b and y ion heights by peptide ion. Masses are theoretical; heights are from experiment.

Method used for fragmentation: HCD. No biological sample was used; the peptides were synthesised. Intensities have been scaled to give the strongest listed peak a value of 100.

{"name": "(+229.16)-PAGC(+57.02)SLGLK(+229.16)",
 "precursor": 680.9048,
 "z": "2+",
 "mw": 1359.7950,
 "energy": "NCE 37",
 "mz": [376.2757, 398.2601, 455.2816, 489.3598, 546.3813, 615.3122, 659.4653, 702.3442, 746.4974, 815.4283, 872.4498, 906.5280, 963.5494, 985.5338, 1034.5865],
 "RelativeIntensity": [83, 58, 23, 21, 100, 50, 49, 63, 52, 66, 98, 31, 90, 76, 61],
 "ann": ["y1", "b2", "b3", "y2", "y3", "b4", "y4", "b5", "y5", "b6", "b7", "y6", "y7", "b8", "y8"]}

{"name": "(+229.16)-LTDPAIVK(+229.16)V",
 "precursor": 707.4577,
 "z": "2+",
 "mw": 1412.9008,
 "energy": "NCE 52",
 "mz": [343.2543, 344.2520, 444.3019, 475.3441, 559.3289, 574.4125, 656.3817, 687.4966, 727.4188, 840.5028, 855.5865],
 "RelativeIntensity": [59, 6, 24, 34, 100, 13, 15, 3, 23, 4, 4],
 "ann": ["b1", "y4²⁺", "b2", "y2", "b3", "y3", "b4", "y4", "b5", "b6", "y6"]}

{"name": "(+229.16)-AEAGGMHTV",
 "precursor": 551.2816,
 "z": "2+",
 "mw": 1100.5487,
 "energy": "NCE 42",
 "mz": [110.0706, 219.1339, 301.2073, 356.1928, 430.2499, 442.2183, 492.7422, 501.2870, 558.3085, 615.3300, 746.3704],
 "RelativeIntensity": [100, 4, 6, 2, 12, 3, 3, 7, 10, 70, 49],
 "ann": ["H immonium", "y2", "b1", "y3", "b2", "b7²⁺", "b8²⁺", "b3", "b4", "b5", "b6"]}

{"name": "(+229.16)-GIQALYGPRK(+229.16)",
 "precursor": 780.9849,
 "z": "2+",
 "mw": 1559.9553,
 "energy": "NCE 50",
 "mz": [287.1917, 376.2757, 400.2757, 528.3343, 532.3768, 599.3714, 629.4296, 686.4510, 712.4555, 849.5144, 875.5188, 1033.6356],
 "RelativeIntensity": [100, 37, 46, 81, 2, 57, 4, 3, 20, 2, 3, 3],
 "ann": ["b1", "y1", "b2", "b3", "y2", "b4", "y3", "y4", "b5", "y5", "b6", "y7"]}

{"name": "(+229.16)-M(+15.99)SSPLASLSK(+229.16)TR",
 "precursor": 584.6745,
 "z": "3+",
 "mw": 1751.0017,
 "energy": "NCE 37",
 "mz": [175.1190, 551.2697, 601.3770, 644.8929, 688.4089, 720.4565, 920.5726, 991.6097, 1201.7466],
 "RelativeIntensity": [43, 29, 57, 100, 86, 14, 29, 14, 14],
 "ann": ["y1", "b3", "y9²⁺", "y10²⁺", "y11²⁺", "y4", "y6", "y7", "y9"]}